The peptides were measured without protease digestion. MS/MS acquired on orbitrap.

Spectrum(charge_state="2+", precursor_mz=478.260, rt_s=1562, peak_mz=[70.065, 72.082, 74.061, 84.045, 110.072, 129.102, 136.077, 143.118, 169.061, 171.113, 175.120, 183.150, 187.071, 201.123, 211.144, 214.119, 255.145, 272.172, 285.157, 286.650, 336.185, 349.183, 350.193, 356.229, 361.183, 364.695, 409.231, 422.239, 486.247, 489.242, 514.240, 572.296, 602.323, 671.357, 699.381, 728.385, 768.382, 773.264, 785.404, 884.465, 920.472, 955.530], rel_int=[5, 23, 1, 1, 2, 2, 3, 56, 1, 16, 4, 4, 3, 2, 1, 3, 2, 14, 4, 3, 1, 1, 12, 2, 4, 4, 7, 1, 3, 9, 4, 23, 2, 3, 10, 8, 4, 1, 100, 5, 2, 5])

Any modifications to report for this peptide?
No modification to report.

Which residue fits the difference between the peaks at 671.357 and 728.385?
The step is 57.028; glycine (G) has residue mass 57.021 and matches it.

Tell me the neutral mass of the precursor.
That works out to 954.505 Da: (m/z − 1.00728) × 2.

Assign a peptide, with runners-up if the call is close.
* AVGGVYHPR	firm

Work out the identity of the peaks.
P immonium at 70.065; V immonium at 72.082; H immonium at 110.072; Y immonium at 136.077; a2 at 143.118; b2 at 171.113; y1 at 175.120; VGG internal at 214.119; y2-NH3 at 255.145; y2 at 272.172; b4 at 285.157; y4++ at 286.650; y5++ at 336.185; y6++ at 364.695; y3 at 409.231; y4 at 572.296; y5 at 671.357; y6 at 728.385; y7-NH3 at 768.382; y7 at 785.404; y8 at 884.465

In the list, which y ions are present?
y1, y2, y3, y4, y5, y6, y7 and y8.

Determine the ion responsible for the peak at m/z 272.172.
That peak, m/z 272.172, is y2: the last 2 residues (PR), charge 1+.

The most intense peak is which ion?
Peak at m/z 785.404, assigned y7: the last 7 residues (GGVYHPR), charge 1+.